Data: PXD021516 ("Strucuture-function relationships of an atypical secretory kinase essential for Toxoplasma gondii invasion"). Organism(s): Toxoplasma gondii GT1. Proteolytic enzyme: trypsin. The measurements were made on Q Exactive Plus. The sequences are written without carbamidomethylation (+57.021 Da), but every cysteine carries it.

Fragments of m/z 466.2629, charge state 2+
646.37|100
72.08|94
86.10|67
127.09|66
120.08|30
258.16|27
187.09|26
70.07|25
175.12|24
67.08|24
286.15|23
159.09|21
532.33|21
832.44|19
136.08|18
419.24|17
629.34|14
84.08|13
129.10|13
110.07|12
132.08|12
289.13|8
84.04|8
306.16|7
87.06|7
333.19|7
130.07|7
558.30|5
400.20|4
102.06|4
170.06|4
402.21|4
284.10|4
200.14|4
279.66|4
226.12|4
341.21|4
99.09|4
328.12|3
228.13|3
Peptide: VWNLLMR (firm, 99%)
PTMs: none
Mass error: +0.3 ppm
Intensity explained: 59%
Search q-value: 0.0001
Organism: Toxoplasma gondii
Measured neutral mass: 930.511 Da
Peak assignments:
175.12 y(1)
306.16 y(2)
419.24 y(3)
532.33 y(4)
646.37 y(5)
286.15 b(2)
400.20 b(3)
289.13 y(2)-NH3
402.21 y(3)-NH3
629.34 y(5)-NH3
258.16 a(2)
200.14 internal-NL-CO
228.13 internal-NL
72.08 immonium V
86.10 immonium L/I
87.06 immonium N
159.09 immonium W